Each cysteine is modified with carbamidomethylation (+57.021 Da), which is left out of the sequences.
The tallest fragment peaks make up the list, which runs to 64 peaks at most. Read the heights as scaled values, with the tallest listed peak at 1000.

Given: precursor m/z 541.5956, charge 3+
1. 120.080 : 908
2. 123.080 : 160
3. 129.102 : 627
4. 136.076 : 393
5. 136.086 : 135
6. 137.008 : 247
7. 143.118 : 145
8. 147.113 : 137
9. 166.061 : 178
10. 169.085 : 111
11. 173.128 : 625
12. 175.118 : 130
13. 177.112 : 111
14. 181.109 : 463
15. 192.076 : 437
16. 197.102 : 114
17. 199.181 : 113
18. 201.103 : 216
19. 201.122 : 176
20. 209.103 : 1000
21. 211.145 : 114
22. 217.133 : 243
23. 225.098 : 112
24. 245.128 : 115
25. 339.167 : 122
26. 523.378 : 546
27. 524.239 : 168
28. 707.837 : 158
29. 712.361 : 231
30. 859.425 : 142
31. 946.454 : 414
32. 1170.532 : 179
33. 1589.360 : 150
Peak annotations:
- y1, 175.118
- y6, 712.361
- y7, 859.425
- y8, 946.454
- y10, 1170.532
- y12^2, 707.837
- b2, 209.103
- b6^2, 339.167
- a2, 181.109
- int(SI-CO), 173.128
- int(SH-CO), 197.102
- int(SI), 201.122
- int(PF-CO), 217.133
- int(SH), 225.098
- int(PF), 245.128
- immonium F, 120.080
- immonium Y, 136.076
Peptide call: AHPFSHSFSSYSIR (high, 90%)
Elemental formula: C74H103N21O21 | Calculated mass: 1621.7637 Da | Bond coverage: 6 of 13 | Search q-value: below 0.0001 | Observed mass: 1621.765 Da | Residues whose order the peaks leave open: A1-H2, P3-F4, S5-H6, S9-I13

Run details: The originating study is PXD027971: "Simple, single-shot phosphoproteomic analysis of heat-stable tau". The study's record names Macaca mulatta and Rattus norvegicus. Sample conditions: material: dorsolateral prefrontal cortex; time: 28.6 years of age; age group: aged; extract: heat-stable fraction, total lysate (unenriched). The protein sample was treated with trypsin for digestion. Instrument | Q Exactive.